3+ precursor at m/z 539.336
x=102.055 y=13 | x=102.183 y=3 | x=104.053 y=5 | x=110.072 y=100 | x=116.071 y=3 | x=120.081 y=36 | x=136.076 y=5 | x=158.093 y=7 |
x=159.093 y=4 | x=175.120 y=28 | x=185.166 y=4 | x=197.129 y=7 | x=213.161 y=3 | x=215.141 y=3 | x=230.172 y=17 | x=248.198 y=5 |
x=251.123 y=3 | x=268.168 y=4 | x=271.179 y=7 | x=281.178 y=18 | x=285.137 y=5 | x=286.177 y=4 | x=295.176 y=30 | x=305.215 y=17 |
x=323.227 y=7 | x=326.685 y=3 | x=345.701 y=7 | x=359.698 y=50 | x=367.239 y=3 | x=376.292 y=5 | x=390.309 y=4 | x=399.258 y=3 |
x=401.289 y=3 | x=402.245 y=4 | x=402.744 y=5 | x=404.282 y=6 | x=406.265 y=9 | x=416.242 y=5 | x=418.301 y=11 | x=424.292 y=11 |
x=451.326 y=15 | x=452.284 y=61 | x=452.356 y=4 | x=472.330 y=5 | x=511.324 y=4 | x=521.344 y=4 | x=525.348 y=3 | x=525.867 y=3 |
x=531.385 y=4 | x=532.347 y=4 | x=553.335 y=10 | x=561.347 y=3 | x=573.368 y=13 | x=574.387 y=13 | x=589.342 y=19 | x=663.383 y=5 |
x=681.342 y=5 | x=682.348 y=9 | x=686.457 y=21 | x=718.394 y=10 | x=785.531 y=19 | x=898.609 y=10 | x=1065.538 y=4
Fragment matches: Imm-H 110.072; b1 452.284; b3^2 359.698; Imm-F 120.081; b2^2 295.176; y1 175.120; y6 686.457; b2 589.342; y7 785.531; whole tag 305.215; Imm-E 102.055; y5 573.368; a1 424.292; b3 718.394; y8 898.609; int. IT-H2O 197.129; y1-NH3 158.093; y2-NH3 271.179; y4 472.330; b4^2 416.242; int. IV-CO 185.166; int. ITA 286.177; int. ITA-H2O 268.168; int. IV 213.161; a2 561.347; int. IT 215.141; y3 401.289
Peptide matches:
  [TMTpro]-FHEIVITALLR: 99%
Share of listed intensity explained: 69%; Bond coverage: 9 of 10; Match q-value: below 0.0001; From protein: Ran-binding protein 6 (Ranbp6, Q8BIV3); Protein positions: 446-456; Organism: Mus musculus; Measured neutral mass: 1614.986 Da; Residues whose order the peaks leave open: none

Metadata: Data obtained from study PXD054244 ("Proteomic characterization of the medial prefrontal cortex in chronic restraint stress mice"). In terms of species, the sample is from Mus musculus. Sample conditions: material: medial prefrontal cortex. Cleavage enzyme: trypsin. Data were collected on Orbitrap Fusion Lumos.